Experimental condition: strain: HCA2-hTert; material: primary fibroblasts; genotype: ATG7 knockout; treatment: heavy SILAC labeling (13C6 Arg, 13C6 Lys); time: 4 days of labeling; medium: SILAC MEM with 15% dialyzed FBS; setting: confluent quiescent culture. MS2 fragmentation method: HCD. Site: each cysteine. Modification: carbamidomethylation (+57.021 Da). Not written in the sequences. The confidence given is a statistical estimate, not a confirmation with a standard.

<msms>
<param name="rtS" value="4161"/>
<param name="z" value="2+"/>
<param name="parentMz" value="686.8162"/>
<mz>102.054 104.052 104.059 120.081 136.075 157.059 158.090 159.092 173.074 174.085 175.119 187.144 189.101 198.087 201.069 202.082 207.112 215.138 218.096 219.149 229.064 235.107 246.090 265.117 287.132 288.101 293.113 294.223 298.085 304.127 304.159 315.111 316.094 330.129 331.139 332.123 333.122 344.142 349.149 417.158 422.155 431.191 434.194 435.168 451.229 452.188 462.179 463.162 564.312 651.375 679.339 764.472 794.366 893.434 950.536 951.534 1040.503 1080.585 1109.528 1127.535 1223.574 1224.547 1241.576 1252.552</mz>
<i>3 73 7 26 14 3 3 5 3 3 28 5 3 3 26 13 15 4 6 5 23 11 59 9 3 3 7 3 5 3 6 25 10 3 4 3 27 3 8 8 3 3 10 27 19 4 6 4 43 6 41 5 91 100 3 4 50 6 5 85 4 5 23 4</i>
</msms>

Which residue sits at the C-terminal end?
Arginine, symbol R.

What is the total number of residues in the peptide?
It contains 11 residues.

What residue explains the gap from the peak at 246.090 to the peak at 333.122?
The gap comes to 87.032. The residue that fits is serine (S), residue mass 87.032.

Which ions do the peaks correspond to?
[(175.119, "y(1)"), (304.159, "y(2)"), (451.229, "y(3)"), (564.312, "y(4)"), (679.339, "y(5)"), (794.366, "y(6)"), (893.434, "y(7)"), (1040.503, "y(8)"), (1127.535, "y(9)"), (1241.576, "y(10)"), (246.090, "b(2)"), (333.122, "b(3)"), (158.090, "y(1)-17"), (287.132, "y(2)-17"), (1109.528, "y(9)-18"), (1223.574, "y(10)-18"), (1224.547, "y(10)-17"), (229.064, "b(2)-17"), (315.111, "b(3)-18"), (316.094, "b(3)-17"), (462.179, "b(4)-18"), (463.162, "b(4)-17"), (218.096, "a(2)"), (202.082, "int NS"), (207.112, "int SF-28"), (235.107, "int SF"), (330.129, "int VN[Deamidated]D"), (331.139, "int NSF-18"), (344.142, "int N[Deamidated]DI"), (349.149, "int NSF"), (102.054, "imm. E"), (104.052, "imm. M"), (120.081, "imm. F")]

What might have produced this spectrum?
MNSFVN[Deamidated]DIFER (firm, 99%)

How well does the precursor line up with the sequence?
The theoretical m/z is 686.8137, which gives an error of +3.6 ppm.